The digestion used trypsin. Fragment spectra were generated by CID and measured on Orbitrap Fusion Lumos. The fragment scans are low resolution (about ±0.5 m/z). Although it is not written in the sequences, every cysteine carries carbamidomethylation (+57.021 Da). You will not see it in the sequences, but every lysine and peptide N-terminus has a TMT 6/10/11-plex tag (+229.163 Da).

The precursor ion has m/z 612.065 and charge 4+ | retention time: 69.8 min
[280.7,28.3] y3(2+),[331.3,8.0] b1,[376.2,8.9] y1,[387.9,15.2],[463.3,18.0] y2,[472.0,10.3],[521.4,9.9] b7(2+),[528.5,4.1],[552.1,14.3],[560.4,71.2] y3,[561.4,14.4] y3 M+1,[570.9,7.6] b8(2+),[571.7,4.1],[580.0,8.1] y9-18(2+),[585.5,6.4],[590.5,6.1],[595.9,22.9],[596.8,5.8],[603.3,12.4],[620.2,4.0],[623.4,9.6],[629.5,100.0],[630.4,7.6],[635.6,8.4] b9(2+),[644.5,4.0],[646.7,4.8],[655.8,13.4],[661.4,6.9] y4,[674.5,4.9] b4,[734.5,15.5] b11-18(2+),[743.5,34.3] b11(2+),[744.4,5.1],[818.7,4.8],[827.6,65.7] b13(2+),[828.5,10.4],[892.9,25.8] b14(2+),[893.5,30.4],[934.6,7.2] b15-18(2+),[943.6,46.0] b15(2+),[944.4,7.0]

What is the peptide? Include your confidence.
TMIVHDDVESEPAMTPSK (very high, 99%)

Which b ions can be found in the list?
b1, b4, b7, b8, b9, b11, b13, b14 and b15.

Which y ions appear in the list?
y1, y2, y3 and y4.

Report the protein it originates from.
Mitogen-activated protein kinase kinase kinase kinase 4 (MAP4K4, O95819), residues 814 to 831.

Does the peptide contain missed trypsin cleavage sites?
Missed cleavages: none.